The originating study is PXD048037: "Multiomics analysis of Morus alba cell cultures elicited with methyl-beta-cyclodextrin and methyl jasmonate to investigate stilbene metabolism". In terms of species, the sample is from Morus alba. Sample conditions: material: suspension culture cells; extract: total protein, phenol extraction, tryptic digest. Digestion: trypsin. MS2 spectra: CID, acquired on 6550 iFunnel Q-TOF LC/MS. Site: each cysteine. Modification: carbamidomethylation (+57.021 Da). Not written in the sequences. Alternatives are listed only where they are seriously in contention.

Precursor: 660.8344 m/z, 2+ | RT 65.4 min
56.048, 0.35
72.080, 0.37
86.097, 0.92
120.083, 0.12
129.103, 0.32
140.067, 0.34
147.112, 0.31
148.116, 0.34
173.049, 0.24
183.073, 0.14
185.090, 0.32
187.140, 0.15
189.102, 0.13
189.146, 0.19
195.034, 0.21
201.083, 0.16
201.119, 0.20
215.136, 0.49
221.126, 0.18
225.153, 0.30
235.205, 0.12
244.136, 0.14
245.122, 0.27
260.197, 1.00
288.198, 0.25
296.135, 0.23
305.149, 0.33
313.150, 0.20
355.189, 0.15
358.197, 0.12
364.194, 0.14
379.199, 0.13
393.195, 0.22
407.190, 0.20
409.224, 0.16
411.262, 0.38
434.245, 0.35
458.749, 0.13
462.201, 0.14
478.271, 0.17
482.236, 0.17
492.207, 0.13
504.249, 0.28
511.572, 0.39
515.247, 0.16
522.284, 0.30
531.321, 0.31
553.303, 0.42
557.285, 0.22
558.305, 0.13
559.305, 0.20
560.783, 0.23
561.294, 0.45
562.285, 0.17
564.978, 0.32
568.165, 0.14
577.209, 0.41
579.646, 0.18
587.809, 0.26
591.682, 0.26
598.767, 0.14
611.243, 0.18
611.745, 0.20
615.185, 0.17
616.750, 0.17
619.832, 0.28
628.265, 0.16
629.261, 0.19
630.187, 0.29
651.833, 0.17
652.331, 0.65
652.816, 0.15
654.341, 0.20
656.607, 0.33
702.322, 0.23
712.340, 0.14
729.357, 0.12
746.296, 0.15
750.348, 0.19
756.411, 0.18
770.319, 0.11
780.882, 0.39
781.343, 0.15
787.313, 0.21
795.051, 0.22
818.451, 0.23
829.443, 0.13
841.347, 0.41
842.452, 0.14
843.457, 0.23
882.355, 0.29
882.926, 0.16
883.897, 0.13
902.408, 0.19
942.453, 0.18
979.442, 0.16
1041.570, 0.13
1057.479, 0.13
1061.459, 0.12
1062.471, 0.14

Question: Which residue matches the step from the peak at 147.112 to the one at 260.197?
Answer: It works out to 113.085, which fits leucine or isoleucine (L/I) (residue mass 113.084).

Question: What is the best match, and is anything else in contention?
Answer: EASFGHGIFDIK - very likely

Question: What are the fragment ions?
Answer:
260.197	y(2)
86.097	immonium L/I
652.331	precursor-NH3++
147.112	y(1)
522.284	y(4)
587.809	y(11)-NH3++
560.783	y(10)++
629.261	b(6)
611.243	b(6)-H2O
651.833	precursor-H2O++
201.083	b(2)
781.343	b(8)-H2O
1062.471	b(10) 13C
183.073	b(2)-H2O
829.443	y(7)
492.207	b(5)
1061.459	b(10)
120.083	immonium F
358.197	y(3)-NH3

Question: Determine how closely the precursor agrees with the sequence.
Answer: Error +2.5 ppm vs. calculated m/z 660.8328.

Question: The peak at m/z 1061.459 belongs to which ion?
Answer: Assignment for m/z 1061.459: b(10), i.e. the first 10 residues (EASFGHGIFD), charge 1+.

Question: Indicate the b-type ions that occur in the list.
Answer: b2, b5, b6 and b10.